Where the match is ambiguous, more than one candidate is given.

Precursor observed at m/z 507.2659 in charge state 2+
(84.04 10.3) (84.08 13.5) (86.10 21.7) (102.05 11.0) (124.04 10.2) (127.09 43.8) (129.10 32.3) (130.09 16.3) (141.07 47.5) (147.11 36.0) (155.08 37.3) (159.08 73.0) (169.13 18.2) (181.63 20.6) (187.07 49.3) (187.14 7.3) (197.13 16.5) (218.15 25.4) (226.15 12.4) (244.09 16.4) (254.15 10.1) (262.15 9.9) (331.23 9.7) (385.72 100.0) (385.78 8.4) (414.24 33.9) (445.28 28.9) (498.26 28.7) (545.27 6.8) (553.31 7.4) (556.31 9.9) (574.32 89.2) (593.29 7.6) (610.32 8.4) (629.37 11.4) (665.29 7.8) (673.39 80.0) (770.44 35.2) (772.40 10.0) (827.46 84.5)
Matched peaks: y1 (147.11); y2 (218.15); y3 (331.23); y4 (445.28); y5 (574.32); y6 (673.39); y7 (770.44); y7^2 (385.72); y8 (827.46); y8^2 (414.24); b2 (187.07); b3 (244.09); y1-18 (129.10); y1-17 (130.09); y5-18 (556.31); b7-18 (665.29); a2 (159.08); prec-18^2 (498.26); GP-28 internal (127.09); GP internal (155.08); PV-28 internal (169.13); PV internal (197.13); GPV internal (254.15); immonium E-18 (84.04); immonium K-17 (84.08); immonium L/I (86.10); immonium E (102.05)
Peptide call: GEGPVENLAK
Conf.: 99%
Modified residues: none
Chemical formula: C43H72N12O16
Mass error: -1.7 ppm
Intensity explained: 85%
Precursor neutral mass: 1012.517 Da
Termini: one end was not made by the enzyme

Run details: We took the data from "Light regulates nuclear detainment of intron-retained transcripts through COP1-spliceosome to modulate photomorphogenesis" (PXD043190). The sample is from Arabidopsis thaliana. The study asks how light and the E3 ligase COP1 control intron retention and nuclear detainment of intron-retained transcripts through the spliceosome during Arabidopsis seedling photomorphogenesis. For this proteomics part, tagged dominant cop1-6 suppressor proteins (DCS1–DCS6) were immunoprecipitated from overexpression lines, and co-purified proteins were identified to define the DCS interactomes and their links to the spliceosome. Sample details: genotype: DCS2 overexpression (YFP tag); treatment: immunoprecipitation bait DCS2 (YFP tag). The protease used was trypsin. Peptides were fragmented with HCD and the spectra were recorded on Orbitrap Fusion.